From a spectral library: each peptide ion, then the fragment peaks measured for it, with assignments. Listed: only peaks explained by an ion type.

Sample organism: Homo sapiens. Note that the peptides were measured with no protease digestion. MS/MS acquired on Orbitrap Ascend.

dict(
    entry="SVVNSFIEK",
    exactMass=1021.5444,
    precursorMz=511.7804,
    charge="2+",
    mass=[120.08,129.10,159.11,187.11,258.15,276.16,389.24,623.34,737.38,836.45],
    rel_int=[14,7,65,18,3,3,3,11,40,100],
    ion=["imm. F","y1-H2O","a2","b2","y2-H2O","y2","y3","y5","y6","y7"]
)
Probability: 99%

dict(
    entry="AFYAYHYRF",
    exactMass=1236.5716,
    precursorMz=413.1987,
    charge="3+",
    mass=[110.07,120.08,136.08,166.09,191.12,311.66,428.71,485.25,622.31,785.37,856.41,1019.48],
    rel_int=[10,100,84,10,42,28,18,33,57,76,51,37],
    ion=["imm. H","imm. F","imm. Y","y1","a2","y4++","y6++","y3","y4","y5","y6","y7"]
)
Probability: 99%